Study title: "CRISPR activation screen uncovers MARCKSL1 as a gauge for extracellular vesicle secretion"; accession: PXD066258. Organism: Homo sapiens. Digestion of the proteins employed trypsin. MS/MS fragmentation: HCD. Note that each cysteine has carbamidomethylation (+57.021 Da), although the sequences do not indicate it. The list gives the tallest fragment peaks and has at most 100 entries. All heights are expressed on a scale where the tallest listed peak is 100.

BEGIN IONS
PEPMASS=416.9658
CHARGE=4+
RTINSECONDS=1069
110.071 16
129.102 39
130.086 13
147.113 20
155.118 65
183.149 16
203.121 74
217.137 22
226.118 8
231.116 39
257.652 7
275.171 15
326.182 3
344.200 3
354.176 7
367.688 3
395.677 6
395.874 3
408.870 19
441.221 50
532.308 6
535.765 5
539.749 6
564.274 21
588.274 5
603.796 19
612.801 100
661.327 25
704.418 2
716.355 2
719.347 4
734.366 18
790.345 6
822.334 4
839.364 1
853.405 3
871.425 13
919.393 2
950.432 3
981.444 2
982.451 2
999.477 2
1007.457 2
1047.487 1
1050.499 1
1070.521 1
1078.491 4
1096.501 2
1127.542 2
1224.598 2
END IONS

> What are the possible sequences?
VMLPPGAQHSDEKGAK [confident, 99%]

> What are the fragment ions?
- 147.113: y1
- 275.171: y3
- 532.308: y5
- 734.366: y7
- 367.688: y7^2
- 871.425: y8
- 999.477: y9
- 1070.521: y10
- 535.765: y10^2
- 1127.542: y11
- 564.274: y11^2
- 1224.598: y12
- 612.801: y12^2
- 408.870: y12^3
- 661.327: y13^2
- 441.221: y13^3
- 231.116: b2
- 344.200: b3
- 129.102: y1-H2O
- 130.086: y1-NH3
- 257.652: y5-H2O^2
- 716.355: y7-H2O
- 982.451: y9-NH3
- 603.796: y12-H2O^2
- 203.121: a2
- 226.118: internal PGA
- 354.176: internal PGAQ
- 110.071: imm. H

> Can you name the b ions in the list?
b2 and b3.

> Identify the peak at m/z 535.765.
The ion observed at m/z 535.765 is y10^2. It represents the last 10 residues (AQHSDEKGAK), charge 2+.

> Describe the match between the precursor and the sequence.
Theory gives m/z 416.9661; the error is then -0.7 ppm.